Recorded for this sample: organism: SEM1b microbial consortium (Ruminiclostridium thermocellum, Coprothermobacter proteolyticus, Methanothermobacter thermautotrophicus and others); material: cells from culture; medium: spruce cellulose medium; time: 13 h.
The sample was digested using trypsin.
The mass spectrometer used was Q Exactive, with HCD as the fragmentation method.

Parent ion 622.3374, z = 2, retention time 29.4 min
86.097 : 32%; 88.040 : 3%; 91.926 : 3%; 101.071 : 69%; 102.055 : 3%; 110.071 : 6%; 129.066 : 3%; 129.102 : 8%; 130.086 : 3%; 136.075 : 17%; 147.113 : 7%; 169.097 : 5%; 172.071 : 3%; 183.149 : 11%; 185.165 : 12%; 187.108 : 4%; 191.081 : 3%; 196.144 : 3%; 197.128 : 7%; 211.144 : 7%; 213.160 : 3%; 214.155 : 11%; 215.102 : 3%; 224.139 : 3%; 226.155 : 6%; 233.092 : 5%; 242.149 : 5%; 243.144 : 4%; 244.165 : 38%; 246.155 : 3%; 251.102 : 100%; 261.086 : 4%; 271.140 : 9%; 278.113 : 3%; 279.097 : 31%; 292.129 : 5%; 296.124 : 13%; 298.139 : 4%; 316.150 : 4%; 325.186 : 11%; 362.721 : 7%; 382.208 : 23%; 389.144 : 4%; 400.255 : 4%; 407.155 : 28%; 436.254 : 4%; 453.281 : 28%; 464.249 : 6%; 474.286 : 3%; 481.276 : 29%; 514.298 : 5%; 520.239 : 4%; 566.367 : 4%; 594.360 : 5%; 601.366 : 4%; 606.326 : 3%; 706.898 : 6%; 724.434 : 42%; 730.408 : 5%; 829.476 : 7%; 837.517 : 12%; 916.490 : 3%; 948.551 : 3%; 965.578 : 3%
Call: DYQLPINGVPK, probability 99%
Chemical formula: C57H90N14O17 | Taxon: Coprothermobacter proteolyticus | Residues whose order the peaks leave open: D1-Y2, P5-I6, G8-V9
Peak assignments: {"Imm-L/I": 86.097, "a1": 88.040, "Imm-Q": 101.071, "y1-H2O": 129.102, "y1-NH3": 130.086, "Imm-Y": 136.075, "y1": 147.113, "int. NG": 172.071, "int. LP-CO": 183.149, "int. VP": 197.128, "int. LP": 211.144, "int. QL-CO": 214.155, "y2-H2O": 226.155, "int. QL": 242.149, "y2": 244.165, "a2": 251.102, "b2-H2O": 261.086, "int. NGV": 271.140, "b2": 279.097, "int. YQ": 292.129, "int. PIN": 325.186, "y7++": 362.721, "int. PING": 382.208, "b3-H2O": 389.144, "y4": 400.255, "b3": 407.155, "int. PINGV": 481.276, "y5": 514.298, "b4": 520.239, "y7": 724.434, "y8": 837.517, "y9-NH3": 948.551, "y9": 965.578}